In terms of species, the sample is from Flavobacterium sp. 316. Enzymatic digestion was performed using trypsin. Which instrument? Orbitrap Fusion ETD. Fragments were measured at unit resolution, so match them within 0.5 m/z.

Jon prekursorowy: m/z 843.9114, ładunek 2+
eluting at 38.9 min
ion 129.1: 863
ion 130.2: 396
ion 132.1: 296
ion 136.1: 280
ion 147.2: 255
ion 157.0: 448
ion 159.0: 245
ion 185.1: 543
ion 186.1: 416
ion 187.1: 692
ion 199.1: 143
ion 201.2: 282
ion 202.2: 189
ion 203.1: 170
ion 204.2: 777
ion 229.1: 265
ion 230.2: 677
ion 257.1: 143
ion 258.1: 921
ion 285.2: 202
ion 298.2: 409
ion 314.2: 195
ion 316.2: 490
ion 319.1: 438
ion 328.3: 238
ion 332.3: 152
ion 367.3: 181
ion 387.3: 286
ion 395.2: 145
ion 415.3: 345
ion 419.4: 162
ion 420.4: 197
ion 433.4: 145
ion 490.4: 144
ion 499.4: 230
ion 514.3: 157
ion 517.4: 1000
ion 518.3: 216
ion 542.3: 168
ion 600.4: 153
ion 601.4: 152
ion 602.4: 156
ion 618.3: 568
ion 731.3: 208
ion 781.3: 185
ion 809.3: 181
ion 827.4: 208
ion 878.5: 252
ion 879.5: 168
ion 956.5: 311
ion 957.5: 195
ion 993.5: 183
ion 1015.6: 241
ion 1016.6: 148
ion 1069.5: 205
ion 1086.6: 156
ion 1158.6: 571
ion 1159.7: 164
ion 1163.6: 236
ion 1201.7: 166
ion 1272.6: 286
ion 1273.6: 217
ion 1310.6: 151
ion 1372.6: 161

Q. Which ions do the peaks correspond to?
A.
y1 147.2
y2 204.2
y3 319.1
y5 517.4
y6 618.3
y7 731.3
y8 878.5
y9 1015.6
y10 1086.6
y11 1201.7
y12 1272.6
b2 185.1
b3 316.2
b4 415.3
b8 809.3
b9 956.5
b10 1069.5
y1-H2O 129.1
y2-NH3 187.1
y6-H2O 600.4
b3-H2O 298.2
a2 157.0
a4 387.3
y5-H2O or y9-H2O^2 499.4
y5 iso1 518.3
y8 iso1 879.5
b9 iso1 957.5
y9 iso1 1016.6
y12 iso1 1273.6

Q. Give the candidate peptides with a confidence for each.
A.
1. SPMVADAHFITPTDGK: firm, 99%

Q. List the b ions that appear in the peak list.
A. b2, b3, b4, b8, b9 and b10.

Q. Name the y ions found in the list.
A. y1, y2, y3, y5, y6, y7, y8, y9, y10, y11 and y12.

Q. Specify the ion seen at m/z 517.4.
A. m/z: 517.4 | Ion: y5 | Description: the last 5 residues (PTDGK), charge 1+

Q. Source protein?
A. Endonuclease I (NU08_0390, A0A444W582, Flavobacterium anhuiense), residues 122 to 137.